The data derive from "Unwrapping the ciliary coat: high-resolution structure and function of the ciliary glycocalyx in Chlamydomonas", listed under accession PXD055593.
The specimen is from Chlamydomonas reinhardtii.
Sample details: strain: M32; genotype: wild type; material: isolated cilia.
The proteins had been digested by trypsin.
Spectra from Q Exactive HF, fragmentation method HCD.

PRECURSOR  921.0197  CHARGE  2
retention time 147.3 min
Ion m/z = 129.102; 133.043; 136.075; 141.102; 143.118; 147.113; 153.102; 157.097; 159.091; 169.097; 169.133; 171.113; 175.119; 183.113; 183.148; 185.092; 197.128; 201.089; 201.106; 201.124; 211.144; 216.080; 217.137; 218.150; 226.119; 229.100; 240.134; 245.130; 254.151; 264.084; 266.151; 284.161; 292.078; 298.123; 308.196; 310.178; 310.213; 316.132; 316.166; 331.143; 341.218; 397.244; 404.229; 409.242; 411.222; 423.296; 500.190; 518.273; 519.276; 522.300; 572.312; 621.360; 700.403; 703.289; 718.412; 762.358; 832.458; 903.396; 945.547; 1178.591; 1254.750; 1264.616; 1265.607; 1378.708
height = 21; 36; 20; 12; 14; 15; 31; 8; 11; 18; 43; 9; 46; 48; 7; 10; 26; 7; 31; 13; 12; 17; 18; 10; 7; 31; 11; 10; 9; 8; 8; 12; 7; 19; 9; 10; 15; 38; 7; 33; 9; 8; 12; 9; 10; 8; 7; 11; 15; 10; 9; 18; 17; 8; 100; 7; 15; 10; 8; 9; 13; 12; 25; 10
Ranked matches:
1) VTAPMSPVLLNPPLTYK, 0.99
PTMs: none | Elemental formula: C86H141N19O23S | Calculated mass: 1840.0168 Da | Backbone bonds with an ion: 9 of 16 | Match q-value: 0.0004 | Protein match: CHRD domain-containing protein (CHLRE_12g533100v5, A0A2K3D4Y5) | Protein's organism: Chlamydomonas reinhardtii | Neutral mass: 1840.025 Da
Ions assigned:
y1: 147.113
y2: 310.178
y3: 411.222
y5: 621.360
y6: 718.412
y7: 832.458
y8: 945.547
y11: 1254.750
b2: 201.124
y1-H2O: 129.102
y6-H2O: 700.403
b2-H2O: 183.113
b3-H2O: 254.151
internal SPV-H2O: 266.151
internal SPV: 284.161
internal PMS-H2O: 298.123
internal PPL: 308.196
internal PVL: 310.213
internal PMS: 316.132
internal LLN: 341.218
internal SPVL: 397.244
internal PPLT: 409.242
internal PVLL: 423.296
internal PPLTY: 572.312
imm(Y): 136.075